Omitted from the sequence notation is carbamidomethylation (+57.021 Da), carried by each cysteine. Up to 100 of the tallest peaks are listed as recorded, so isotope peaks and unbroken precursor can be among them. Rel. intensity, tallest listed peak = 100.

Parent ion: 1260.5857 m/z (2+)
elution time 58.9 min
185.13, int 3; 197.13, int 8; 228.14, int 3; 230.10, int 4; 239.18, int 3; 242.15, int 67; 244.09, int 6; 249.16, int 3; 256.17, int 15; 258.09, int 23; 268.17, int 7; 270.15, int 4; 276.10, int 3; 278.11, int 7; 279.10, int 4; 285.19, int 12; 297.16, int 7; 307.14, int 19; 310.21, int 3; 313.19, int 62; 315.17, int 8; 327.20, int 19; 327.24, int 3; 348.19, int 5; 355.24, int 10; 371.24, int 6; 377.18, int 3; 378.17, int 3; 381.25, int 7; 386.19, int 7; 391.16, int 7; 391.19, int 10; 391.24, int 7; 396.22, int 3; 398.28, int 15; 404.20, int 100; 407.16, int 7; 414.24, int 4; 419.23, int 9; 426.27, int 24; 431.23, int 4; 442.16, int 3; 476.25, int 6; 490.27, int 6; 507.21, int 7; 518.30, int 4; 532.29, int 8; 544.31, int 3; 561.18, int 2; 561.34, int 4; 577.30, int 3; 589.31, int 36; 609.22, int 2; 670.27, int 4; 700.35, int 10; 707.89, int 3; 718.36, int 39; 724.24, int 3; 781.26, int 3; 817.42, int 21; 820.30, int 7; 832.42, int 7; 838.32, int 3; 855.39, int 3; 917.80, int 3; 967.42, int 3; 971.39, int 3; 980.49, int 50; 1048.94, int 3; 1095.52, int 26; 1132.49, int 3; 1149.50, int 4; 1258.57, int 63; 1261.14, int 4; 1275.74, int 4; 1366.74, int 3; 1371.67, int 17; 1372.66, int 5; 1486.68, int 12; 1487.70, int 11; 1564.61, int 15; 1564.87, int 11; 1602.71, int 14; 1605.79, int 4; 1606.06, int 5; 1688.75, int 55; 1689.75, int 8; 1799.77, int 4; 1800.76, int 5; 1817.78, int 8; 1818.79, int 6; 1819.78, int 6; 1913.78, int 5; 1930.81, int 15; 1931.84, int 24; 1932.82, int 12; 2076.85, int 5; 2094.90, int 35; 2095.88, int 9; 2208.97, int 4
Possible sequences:
#1 AVAALYNESDDIYDYVEGKPCK	firm
PTMs: only the fixed ones
Chemical formula: C111H166N26O39S
Calculated mass: 2519.1526 Da
Intensity explained: 76%
Bond coverage: 16 of 21
Protein match: Alcohol dehydrogenase, iron-dependent (FUT82_01120, A0A0B7GWS6)
Protein positions: 105-126
Fragment annotation: internal AL at 185.13; internal PC-CO at 230.10; b3 at 242.15; internal NE at 244.09; internal AAL at 256.17; internal PC at 258.09; internal YN at 278.11; internal YD at 279.10; a4 at 285.19; internal EGK-H2O at 297.16; y2 at 307.14; b4 at 313.19; internal EGK at 315.17; internal ALY at 348.19; internal VAAL at 355.24; internal DYV at 378.17; y3-H2O at 386.19; a5 at 398.28; y3 at 404.20; internal YNE at 407.16; internal VEGK at 414.24; internal AALY at 419.23; b5 at 426.27; internal YDY at 442.16; internal DDIY at 507.21; y4 at 532.29; y5 at 589.31; y6-H2O at 700.35; y6 at 718.36; y7 at 817.42; b8 at 832.42; y8 at 980.49; y9 at 1095.52; b11-NH3 at 1132.49; b11 at 1149.50; y10 at 1258.57; y11 at 1371.67; y11 iso1 at 1372.66; y12 at 1486.68; y12 iso1 at 1487.70; y14 at 1688.75; y14 iso1 at 1689.75; y15-H2O at 1799.77; y15-NH3 at 1800.76; y15 at 1817.78; y15 iso1 at 1818.79; y15 iso2 at 1819.78; b17 at 1931.84; y17 at 2094.90

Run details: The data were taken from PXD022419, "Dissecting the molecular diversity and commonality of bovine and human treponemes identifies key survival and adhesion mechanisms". Experimental condition: organism: Treponema phagedenis; material: cell pellet. Enzymatic digestion was performed using trypsin. Instrument used: Q Exactive.